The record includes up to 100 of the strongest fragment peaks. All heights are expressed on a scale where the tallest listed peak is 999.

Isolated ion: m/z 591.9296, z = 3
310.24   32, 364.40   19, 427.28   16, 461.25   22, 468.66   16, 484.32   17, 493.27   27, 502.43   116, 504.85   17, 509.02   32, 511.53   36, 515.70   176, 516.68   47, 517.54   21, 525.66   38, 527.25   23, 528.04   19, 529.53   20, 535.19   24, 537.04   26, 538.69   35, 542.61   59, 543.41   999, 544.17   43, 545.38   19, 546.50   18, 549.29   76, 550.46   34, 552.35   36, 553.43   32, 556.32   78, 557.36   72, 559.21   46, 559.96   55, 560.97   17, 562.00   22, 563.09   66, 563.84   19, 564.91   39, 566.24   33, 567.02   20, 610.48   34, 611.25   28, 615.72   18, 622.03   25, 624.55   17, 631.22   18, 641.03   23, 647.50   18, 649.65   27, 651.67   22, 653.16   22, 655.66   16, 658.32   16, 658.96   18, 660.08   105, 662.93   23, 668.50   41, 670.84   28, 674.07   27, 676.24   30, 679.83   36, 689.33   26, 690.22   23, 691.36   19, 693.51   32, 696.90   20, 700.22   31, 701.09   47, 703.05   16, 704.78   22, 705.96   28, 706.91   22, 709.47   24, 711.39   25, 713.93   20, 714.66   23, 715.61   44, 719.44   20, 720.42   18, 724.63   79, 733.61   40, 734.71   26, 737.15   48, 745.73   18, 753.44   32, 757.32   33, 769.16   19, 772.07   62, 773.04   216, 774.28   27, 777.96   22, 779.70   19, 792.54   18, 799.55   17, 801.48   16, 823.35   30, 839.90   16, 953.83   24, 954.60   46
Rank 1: GATPEVTDVFGHYEDH
How sure: very high, 99%
Modified residues: none
Molecular formula: C78H108N20O28
Calculated mass: 1772.7642 Da
Mass error: +1.6 ppm
Intensity explained: 38%
Neutral mass: 1772.767 Da
Fragment annotation: 502.43 -> y8++ | 515.70 -> y13+++ | 543.41 -> y14-H2O+++ | 660.08 -> y11++ | 700.22 -> y5+ | 757.32 -> y6+ | 773.04 -> y13++

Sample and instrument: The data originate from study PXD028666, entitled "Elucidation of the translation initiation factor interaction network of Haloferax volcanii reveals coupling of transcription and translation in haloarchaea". This sample is of Haloferax volcanii origin. The sample: material: cytoplasmic extract, nickel affinity eluate; extract: His6-tag co-affinity isolation, tryptic digest. Proteolysis: trypsin. Fragment spectra were generated by CID and measured on LTQ Orbitrap Velos. Fragment m/z values are accurate only to about 0.5.